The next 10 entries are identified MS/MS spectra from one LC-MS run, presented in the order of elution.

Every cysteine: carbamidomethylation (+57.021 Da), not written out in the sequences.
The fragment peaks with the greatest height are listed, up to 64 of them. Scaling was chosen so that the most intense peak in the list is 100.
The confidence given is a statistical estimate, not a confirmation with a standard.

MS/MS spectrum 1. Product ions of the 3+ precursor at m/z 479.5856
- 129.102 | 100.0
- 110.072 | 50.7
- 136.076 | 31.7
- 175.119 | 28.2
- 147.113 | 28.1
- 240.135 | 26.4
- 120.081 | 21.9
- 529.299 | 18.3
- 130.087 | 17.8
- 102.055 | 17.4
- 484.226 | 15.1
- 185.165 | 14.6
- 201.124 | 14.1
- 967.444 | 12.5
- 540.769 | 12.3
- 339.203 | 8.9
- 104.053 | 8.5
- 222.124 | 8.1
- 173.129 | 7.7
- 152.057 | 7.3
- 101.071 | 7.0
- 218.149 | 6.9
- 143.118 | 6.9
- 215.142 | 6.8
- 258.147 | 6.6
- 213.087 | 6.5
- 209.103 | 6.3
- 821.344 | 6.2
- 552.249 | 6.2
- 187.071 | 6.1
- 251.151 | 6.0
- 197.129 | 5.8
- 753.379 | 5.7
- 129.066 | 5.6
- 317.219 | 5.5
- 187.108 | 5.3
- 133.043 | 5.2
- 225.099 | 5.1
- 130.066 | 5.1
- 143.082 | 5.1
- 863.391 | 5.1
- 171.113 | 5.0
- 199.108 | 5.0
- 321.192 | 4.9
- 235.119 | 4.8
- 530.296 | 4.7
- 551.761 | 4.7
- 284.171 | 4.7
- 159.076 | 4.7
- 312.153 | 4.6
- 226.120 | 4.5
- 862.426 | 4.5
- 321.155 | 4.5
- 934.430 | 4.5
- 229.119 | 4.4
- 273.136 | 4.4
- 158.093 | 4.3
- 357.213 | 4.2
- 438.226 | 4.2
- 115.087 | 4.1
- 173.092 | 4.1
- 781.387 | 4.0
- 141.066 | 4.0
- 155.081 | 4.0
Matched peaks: 147.11 [y1 +K], 218.15 [y2 +A], 317.22 [y3 +V], 529.30 [y5 +PD], 781.39 [y7 +DH], 967.44 [y9 +GE], 484.23 [y9++], 540.77 [y10++ +L], 258.15 [b2 +EK], 357.21 [b3 +V], 129.10 [y1-H2O], 130.09 [y1-NH3], 201.12 [y2-NH3], 240.14 [b2-H2O], 339.20 [b3-H2O], 753.38 [b7-H2O], 551.76 [b10-H2O++], 552.25 [b10-NH3++], 102.06 [a1], 312.15 [int(PDV)], 110.07 [immonium H]
Potential peptides: {"EKVLGEDHPDVAK": "99%"}
Modifications: none | Molecular formula: C62H101N17O22 | Matched intensity: 55%

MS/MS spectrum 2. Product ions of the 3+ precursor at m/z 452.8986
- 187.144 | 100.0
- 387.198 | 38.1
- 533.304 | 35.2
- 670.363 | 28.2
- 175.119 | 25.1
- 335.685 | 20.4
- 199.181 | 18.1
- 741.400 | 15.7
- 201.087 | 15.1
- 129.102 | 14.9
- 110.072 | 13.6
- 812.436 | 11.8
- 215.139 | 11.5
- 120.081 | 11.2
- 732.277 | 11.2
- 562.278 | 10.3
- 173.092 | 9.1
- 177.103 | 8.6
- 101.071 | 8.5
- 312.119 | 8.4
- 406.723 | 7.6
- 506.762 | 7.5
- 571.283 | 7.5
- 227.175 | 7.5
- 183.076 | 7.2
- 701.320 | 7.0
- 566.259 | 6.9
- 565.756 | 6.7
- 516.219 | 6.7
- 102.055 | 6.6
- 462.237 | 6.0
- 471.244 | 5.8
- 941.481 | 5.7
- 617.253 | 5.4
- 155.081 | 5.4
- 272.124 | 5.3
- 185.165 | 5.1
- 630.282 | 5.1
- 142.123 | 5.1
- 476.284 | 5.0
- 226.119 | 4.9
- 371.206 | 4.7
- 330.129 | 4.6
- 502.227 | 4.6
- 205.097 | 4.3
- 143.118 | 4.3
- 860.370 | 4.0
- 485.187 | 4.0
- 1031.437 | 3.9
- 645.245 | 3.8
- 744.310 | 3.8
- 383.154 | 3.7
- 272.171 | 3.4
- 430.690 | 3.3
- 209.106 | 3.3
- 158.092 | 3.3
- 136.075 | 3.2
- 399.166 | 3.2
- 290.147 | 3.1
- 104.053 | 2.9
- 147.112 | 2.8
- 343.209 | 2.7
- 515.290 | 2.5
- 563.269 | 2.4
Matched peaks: 175.12 [y1 +R], 290.15 [y2 +D], 387.20 [y3 +P], 502.23 [y4 +D], 617.25 [y5 +D], 732.28 [y6 +D], 860.37 [y7 +K], 430.69 [y7++], 1031.44 [y9 +GN], 516.22 [y9++], 565.76 [y10++ +V], 227.18 [b2 +IL], 158.09 [y1-NH3], 199.18 [a2], 566.26 [y10++ M+1]
Potential peptides: {"ILVGNKDDDPDR": "99%"}
Modifications: none | Molecular formula: C56H93N17O22 | Matched intensity: 24%
Probable second peptide in the scan: TIEAEAAHGTVTR (3+, m/z 452.57): 215.14 [b2], 476.28 [y4], 533.30 [y5], 670.36 [y6], 741.40 [y7], 812.44 [y8], 941.48 [y9]

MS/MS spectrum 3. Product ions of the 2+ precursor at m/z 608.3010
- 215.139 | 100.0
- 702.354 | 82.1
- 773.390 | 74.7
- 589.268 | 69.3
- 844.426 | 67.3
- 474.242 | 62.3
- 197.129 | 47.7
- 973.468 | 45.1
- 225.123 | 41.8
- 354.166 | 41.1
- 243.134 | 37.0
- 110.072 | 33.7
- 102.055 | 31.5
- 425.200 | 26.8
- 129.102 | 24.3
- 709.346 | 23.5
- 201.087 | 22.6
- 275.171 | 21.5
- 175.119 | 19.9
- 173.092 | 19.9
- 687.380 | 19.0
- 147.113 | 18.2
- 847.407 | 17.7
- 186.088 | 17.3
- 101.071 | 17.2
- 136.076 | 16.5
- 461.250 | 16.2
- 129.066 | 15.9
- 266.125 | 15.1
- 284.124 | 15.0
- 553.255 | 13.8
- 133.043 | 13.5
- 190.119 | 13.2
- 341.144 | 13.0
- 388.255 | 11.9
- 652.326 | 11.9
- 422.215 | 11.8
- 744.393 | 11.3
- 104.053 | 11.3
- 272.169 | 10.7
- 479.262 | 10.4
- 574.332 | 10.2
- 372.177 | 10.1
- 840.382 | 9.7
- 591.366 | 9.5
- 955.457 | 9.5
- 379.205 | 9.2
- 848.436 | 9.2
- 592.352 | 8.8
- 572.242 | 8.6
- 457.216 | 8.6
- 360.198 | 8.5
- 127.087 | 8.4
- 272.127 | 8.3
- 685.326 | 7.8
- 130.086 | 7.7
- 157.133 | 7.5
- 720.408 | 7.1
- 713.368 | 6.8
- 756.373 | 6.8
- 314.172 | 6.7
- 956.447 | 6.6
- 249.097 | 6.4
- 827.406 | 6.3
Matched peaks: 175.12 [y1 +R], 360.20 [y3 +AN], 474.24 [y4 +N], 589.27 [y5 +D], 702.35 [y6 +L], 773.39 [y7 +A], 844.43 [y8 +A], 973.47 [y9 +E], 243.13 [b2 +EL], 372.18 [b3 +E], 457.22 [y4-NH3], 572.24 [y5-NH3], 685.33 [y6-NH3], 827.41 [y8-NH3], 955.46 [y9-H2O], 956.45 [y9-NH3], 225.12 [b2-H2O], 354.17 [b3-H2O], 425.20 [b4-H2O], 102.06 [a1], 215.14 [a2], 173.09 [int(EA-CO)], 186.09 [int(NA)], 201.09 [int(EA)], 314.17 [int(LEA)]
Potential peptides: {"ELEAALDNANR": "99%"}
Modifications: none | Molecular formula: C49H82N16O20 | Matched intensity: 60%

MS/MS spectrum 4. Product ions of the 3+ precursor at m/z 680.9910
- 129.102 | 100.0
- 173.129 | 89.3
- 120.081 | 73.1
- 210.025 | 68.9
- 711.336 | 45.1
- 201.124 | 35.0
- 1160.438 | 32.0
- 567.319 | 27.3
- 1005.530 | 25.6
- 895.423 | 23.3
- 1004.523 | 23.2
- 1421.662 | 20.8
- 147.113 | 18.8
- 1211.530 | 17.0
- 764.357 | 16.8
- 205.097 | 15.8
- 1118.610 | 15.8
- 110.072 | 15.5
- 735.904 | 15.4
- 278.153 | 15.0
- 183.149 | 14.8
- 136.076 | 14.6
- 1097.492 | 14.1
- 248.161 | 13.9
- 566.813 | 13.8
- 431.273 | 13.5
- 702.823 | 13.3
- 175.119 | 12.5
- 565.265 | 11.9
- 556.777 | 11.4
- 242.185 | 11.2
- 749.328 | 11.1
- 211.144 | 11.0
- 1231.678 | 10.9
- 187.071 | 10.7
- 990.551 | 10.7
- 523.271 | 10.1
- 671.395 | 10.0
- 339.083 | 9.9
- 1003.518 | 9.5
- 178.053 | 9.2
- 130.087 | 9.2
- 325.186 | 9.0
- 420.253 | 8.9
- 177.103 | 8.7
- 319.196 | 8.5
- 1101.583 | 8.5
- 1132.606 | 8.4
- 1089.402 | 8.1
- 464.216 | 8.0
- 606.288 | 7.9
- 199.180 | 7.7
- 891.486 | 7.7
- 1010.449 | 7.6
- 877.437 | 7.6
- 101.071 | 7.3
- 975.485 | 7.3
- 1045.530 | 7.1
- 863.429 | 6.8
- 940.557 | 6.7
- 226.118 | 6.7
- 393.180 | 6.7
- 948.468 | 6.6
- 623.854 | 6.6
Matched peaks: 175.12 [y1 +R], 431.27 [y3 +KQ], 895.42 [y7], 1010.45 [y8 +D], 1097.49 [y9 +S], 1211.53 [y10 +N], 1421.66 [y12 +PL], 711.34 [y12++], 205.10 [b2 +FG], 702.82 [y12-NH3++], 177.10 [a2], 325.19 [int(PLN)], 101.07 [immonium Q], 120.08 [immonium F], 136.08 [immonium Y]
Potential peptides: {"FGGGTSLPLNSDGYEDKQR": "90%"}
Modifications: none | Molecular formula: C87H133N25O32 | Matched intensity: 26%

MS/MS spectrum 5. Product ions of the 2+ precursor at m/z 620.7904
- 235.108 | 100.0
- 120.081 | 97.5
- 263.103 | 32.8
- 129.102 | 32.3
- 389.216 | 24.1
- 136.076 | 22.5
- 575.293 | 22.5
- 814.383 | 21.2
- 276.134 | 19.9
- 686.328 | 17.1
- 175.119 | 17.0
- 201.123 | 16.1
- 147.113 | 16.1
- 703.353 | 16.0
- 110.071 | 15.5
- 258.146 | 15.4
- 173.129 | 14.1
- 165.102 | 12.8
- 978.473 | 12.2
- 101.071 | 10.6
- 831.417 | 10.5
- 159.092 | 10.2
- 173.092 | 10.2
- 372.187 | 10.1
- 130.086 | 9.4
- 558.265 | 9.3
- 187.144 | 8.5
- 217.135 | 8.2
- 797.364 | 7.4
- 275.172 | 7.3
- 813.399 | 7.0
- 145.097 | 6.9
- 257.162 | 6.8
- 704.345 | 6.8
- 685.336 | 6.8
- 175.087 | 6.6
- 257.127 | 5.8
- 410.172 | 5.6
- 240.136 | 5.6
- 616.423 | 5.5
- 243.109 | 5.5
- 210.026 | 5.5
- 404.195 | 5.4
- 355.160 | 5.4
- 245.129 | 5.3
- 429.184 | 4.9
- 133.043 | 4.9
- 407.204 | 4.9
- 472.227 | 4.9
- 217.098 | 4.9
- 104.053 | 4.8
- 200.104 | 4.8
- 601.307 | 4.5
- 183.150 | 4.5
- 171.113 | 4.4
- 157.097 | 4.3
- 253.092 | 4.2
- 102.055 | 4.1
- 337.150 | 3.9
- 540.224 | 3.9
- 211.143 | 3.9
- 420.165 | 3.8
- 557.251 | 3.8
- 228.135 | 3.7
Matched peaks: 147.11 [y1 +K], 275.17 [y2 +Q], 389.22 [y3 +N], 575.29 [y4 +W], 703.35 [y5 +Q], 831.42 [y6 +Q], 978.47 [y7 +F], 263.10 [b2 +DF], 410.17 [b3 +F], 129.10 [y1-H2O], 130.09 [y1-NH3], 257.16 [y2-H2O], 258.15 [y2-NH3], 372.19 [y3-NH3], 558.27 [y4-NH3], 686.33 [y5-NH3], 814.38 [y6-NH3], 235.11 [a2], 243.11 [int(NQ)], 257.13 [int(QQ)], 276.13 [int(FQ)], 404.20 [int(FQQ)], 557.25 [int(QQWN)], 101.07 [immonium Q], 120.08 [immonium F], 159.09 [immonium W]
Potential peptides: {"DFFQQWNQK": "99%"}
Modifications: none | Molecular formula: C58H77N15O16 | Matched intensity: 66%

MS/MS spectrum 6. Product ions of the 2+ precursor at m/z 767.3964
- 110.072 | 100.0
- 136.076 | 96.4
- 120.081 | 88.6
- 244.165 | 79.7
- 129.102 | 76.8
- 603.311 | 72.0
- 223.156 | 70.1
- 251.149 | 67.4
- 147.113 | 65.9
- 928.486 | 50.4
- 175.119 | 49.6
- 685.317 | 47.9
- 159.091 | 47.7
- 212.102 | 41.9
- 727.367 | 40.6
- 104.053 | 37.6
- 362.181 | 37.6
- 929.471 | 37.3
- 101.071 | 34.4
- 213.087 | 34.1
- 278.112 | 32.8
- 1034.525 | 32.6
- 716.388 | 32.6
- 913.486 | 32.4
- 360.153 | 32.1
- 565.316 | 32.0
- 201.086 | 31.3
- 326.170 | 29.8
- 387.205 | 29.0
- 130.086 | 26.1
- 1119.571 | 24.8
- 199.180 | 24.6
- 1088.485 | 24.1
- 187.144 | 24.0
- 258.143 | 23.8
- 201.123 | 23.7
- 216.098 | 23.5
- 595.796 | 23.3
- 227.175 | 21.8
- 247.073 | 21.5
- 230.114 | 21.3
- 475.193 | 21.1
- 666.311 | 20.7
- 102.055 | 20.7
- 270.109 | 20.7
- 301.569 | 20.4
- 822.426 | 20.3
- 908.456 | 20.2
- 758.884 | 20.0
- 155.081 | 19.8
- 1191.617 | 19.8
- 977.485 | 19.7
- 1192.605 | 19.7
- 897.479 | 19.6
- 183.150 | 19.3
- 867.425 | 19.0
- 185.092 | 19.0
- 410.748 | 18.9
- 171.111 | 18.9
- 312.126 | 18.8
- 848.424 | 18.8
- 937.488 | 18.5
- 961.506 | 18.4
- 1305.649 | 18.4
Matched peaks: 147.11 [y1 +K], 666.31 [y5], 251.15 [b2 +HL], 129.10 [y1-H2O], 130.09 [y1-NH3], 258.14 [y2-NH3], 362.18 [b3-H2O], 223.16 [a2], 758.88 [precursor-NH3++], 101.07 [immonium Q], 102.06 [immonium E], 110.07 [immonium H], 120.08 [immonium F], 136.08 [immonium Y]
Potential peptides: {"HLELYLVDEFQK": "90%"}
Modifications: none | Molecular formula: C72H108N16O21 | Matched intensity: 34%

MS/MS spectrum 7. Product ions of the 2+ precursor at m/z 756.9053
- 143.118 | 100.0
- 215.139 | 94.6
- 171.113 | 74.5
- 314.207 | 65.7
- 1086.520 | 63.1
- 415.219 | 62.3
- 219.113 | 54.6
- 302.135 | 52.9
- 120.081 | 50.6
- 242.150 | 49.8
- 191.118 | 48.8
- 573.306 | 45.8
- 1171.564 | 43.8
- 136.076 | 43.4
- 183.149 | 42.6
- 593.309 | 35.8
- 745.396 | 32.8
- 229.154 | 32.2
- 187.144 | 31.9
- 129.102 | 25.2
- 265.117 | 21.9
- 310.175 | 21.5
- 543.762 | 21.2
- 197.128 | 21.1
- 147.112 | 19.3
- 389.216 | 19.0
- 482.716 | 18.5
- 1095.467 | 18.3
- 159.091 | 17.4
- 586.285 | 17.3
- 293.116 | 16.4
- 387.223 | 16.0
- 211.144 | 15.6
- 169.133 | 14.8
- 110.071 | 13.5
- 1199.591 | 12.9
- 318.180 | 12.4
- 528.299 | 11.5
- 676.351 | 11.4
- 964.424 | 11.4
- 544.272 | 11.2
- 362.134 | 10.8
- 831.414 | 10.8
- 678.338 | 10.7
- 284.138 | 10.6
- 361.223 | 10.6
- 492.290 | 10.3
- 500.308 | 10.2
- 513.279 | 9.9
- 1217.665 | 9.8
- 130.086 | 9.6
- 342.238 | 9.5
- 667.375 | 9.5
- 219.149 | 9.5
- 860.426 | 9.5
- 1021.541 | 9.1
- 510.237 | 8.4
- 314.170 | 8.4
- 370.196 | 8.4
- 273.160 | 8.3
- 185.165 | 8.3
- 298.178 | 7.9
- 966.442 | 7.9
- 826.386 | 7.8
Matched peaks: 147.11 [y1 +K], 745.40 [y7], 860.43 [y8 +D], 1086.52 [y10 +PE], 543.76 [y10++], 1199.59 [y11 +I], 215.14 [b2 +TL], 314.21 [b3 +V], 129.10 [y1-H2O], 130.09 [y1-NH3], 197.13 [b2-H2O], 187.14 [a2], 242.15 [int(IAG)], 159.09 [immonium W]
Potential peptides: {"TLVIPEDWNIAGGK": "90%"}
Modifications: none | Molecular formula: C69H109N17O21 | Matched intensity: 29%

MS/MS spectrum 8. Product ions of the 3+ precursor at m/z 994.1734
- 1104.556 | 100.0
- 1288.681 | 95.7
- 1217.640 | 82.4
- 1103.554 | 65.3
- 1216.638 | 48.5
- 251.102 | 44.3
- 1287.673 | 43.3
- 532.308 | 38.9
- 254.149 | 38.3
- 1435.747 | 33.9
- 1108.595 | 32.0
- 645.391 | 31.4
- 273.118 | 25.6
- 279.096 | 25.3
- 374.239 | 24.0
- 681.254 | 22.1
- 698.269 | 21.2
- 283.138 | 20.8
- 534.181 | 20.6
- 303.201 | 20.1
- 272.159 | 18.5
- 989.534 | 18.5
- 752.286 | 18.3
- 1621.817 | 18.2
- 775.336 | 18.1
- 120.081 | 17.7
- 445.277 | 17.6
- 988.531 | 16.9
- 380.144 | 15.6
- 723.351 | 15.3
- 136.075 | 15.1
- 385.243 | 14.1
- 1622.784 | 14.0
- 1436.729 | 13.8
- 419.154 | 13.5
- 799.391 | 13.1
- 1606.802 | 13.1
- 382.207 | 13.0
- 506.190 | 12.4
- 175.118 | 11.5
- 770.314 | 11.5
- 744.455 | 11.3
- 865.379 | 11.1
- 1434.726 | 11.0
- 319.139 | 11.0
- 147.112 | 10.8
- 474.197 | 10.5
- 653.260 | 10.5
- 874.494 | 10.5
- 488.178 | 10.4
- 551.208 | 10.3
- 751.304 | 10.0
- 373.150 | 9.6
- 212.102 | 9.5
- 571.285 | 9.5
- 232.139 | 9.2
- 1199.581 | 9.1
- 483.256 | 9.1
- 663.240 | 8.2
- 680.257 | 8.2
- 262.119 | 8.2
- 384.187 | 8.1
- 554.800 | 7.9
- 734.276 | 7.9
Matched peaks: 147.11 [y1 +K], 571.29 [y5], 799.39 [y7 +VE], 1108.60 [y10 +PLV], 554.80 [y10++], 272.16 [b3 +GTL], 385.24 [b4 +L], 254.15 [b3-H2O], 120.08 [immonium F]
Potential peptides: {"GTLLVTPNAVMFDPDVSDPLVVEHGTEK": "90%"}
Modifications: none | Molecular formula: C132H210N32O44S | Matched intensity: 12%

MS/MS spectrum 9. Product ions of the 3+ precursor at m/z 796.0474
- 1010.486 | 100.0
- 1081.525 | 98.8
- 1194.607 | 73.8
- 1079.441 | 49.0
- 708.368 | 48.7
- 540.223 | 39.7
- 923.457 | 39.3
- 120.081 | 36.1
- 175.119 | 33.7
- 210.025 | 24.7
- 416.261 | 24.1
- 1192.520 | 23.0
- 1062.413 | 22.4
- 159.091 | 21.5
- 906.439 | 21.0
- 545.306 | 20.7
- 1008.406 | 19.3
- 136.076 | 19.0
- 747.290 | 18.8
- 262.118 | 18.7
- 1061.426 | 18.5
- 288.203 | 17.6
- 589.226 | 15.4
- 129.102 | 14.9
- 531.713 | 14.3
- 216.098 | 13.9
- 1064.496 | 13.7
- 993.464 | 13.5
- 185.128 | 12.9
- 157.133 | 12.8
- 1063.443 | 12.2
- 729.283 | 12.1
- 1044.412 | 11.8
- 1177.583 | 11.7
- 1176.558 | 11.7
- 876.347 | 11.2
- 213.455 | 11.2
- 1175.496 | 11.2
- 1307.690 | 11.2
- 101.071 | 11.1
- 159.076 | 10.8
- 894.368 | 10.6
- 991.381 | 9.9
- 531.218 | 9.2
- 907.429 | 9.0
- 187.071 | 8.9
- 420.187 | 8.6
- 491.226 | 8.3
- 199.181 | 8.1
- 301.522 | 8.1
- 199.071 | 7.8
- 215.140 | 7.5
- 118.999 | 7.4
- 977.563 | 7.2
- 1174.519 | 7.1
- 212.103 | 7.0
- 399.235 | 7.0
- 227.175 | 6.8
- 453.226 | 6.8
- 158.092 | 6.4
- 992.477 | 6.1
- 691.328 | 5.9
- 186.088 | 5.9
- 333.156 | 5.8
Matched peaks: 175.12 [y1 +R], 288.20 [y2 +L], 416.26 [y3 +Q], 545.31 [y4 +E], 708.37 [y5 +Y], 923.46 [y7 +QS], 1010.49 [y8 +S], 1081.53 [y9 +A], 1194.61 [y10 +L], 1307.69 [y11 +I], 589.23 [b5], 747.29 [b7 +SA], 894.37 [b8 +F], 1008.41 [b9 +N], 1079.44 [b10 +A], 1192.52 [b11 +I], 158.09 [y1-NH3], 399.24 [y3-NH3], 906.44 [y7-NH3], 453.23 [y7-H2O++], 992.48 [y8-H2O], 993.46 [y8-NH3], 1064.50 [y9-NH3], 1177.58 [y10-NH3], 729.28 [b7-H2O], 876.35 [b8-H2O], 991.38 [b9-NH3], 1061.43 [b10-H2O], 1062.41 [b10-NH3], 1174.52 [b11-H2O], 1175.50 [b11-NH3], 157.13 [int(AI-CO)], 159.08 [int(GT)], 185.13 [int(AI)], 186.09 [int(NA)], 199.18 [int(IL-CO)], 216.10 [int(SQ)], 227.18 [int(IL)], 262.12 [int(FN)], 333.16 [int(AFN)], 420.19 [int(SAFN)], 101.07 [immonium Q], 120.08 [immonium F], 136.08 [immonium Y], 159.09 [immonium W]
Potential peptides: {"WGTDESAFNAILASQSYEQLR": "98%"}
Modifications: none | Molecular formula: C105H156N28O36 | Matched intensity: 81%

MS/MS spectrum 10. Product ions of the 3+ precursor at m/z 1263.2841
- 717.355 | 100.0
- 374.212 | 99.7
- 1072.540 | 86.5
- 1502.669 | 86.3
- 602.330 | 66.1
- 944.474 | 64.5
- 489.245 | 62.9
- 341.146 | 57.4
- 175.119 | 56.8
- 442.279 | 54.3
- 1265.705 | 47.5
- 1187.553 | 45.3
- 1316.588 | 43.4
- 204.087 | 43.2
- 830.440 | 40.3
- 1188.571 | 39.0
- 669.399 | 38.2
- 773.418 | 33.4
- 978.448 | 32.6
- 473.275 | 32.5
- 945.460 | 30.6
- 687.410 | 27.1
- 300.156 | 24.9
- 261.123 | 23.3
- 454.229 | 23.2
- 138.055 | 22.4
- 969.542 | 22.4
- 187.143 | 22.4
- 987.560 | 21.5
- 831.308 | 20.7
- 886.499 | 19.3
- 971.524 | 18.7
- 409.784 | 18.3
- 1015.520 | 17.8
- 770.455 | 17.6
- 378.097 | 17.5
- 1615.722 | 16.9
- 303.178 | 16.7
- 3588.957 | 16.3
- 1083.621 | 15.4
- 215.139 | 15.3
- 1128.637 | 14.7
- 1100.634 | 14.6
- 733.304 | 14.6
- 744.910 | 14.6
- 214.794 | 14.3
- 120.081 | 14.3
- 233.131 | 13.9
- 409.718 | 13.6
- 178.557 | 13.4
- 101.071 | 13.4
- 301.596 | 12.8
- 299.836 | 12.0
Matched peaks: 175.12 [y1 +R], 303.18 [y2 +Q], 374.21 [y3 +A], 489.25 [y4 +D], 602.33 [y5 +L], 717.36 [y6 +D], 830.44 [y7 +I], 944.47 [y8 +N], 1015.52 [y9 +A], 1072.54 [y10 +G], 1187.55 [y11 +D], 1316.59 [y12 +E], 1502.67 [y14 +GE], 978.45 [y18++], 215.14 [b2 +TL], 687.41 [b6], 987.56 [b9 +SNV], 1100.63 [b10 +I], 669.40 [b6-H2O], 969.54 [b9-H2O], 1083.62 [b10-NH3], 187.14 [a2], 233.13 [int(PY-CO)], 261.12 [int(PY)], 300.16 [int(LGE)], 341.15 [int(DPQ)], 378.10 [int(DM(ox)D)], 454.23 [int(PQDL)], 473.28 [int(PYLV)], 101.07 [immonium Q]
Potential peptides: {"TLPYLVSNVIELLDM(ox)DPQDLGEEDGANIDLDAQR": "99%"}
Modifications: oxidation on M15 | Molecular formula: C162H259N41O61S | Matched intensity: 70%

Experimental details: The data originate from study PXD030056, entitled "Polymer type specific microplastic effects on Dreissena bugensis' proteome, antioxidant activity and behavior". The sample was sourced from Dreissena rostriformis bugensis. Digestive gland lysed in urea/thiourea/CHAPS buffer, sonicated, reduced, alkylated and trypsin-digested in solution; nano-LC on PepMap C18 (50 cm) with 170 min gradient; Q Exactive HF-X data-dependent acquisition, top 15. Recorded for this sample: material: digestive gland. The peptides result from digestion with trypsin. Instrument of acquisition: Q Exactive HF-X.